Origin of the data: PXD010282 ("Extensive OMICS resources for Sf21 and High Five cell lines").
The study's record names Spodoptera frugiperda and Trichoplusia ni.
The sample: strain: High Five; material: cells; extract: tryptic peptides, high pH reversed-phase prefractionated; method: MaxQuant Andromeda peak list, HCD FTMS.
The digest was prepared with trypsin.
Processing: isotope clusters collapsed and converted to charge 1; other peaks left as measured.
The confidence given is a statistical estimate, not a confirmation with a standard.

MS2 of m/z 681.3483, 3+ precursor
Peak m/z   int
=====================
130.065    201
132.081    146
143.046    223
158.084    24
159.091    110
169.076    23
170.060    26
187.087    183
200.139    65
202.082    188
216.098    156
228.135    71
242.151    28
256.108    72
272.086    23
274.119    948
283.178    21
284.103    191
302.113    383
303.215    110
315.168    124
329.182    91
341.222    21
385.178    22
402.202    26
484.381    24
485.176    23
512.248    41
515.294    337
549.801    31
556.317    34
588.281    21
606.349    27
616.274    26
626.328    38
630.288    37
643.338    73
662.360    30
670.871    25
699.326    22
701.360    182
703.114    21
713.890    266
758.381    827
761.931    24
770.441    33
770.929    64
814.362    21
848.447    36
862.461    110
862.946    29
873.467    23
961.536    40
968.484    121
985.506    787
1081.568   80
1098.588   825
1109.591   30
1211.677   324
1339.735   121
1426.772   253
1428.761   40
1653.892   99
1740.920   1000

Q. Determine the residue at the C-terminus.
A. The residue is lysine (K).

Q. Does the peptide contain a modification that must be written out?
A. Nope.

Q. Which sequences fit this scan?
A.
1) DWSNLSQILNLGGEPDRK - firm, 98%

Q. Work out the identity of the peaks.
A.
303.22  y2
515.29  y4
701.36  y6
758.38  y7
985.51  y9
1098.59  y10
549.80  y10^2+
1211.68  y11
606.35  y11^2+
1339.74  y12
1426.77  y13
713.89  y13^2+
1653.89  y15
1740.92  y16
302.11  b2
616.27  b5
626.33  y5-H2O
968.48  y9-NH3
1081.57  y10-NH3
862.46  y16-NH3^2+
284.10  b2-H2O
485.18  b4-H2O
274.12  a2
588.28  a5
200.14  internal NL-CO
202.08  internal SN
216.10  internal SQ
228.14  internal NL
242.15  internal QI
315.17  internal SNL
329.18  internal LSQ
402.20  internal SNLS
159.09  immonium W

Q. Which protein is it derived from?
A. LOW QUALITY PROTEIN: egalitarian protein homolog (LOC113502872, A0A7E5WI14, Trichoplusia ni), residues 769 to 786; the same sequence is also encoded elsewhere (other genes: 1).

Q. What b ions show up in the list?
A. b2 and b5.

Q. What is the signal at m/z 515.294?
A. It is y4 at m/z 515.294: the last 4 residues (PDRK), charge 1+.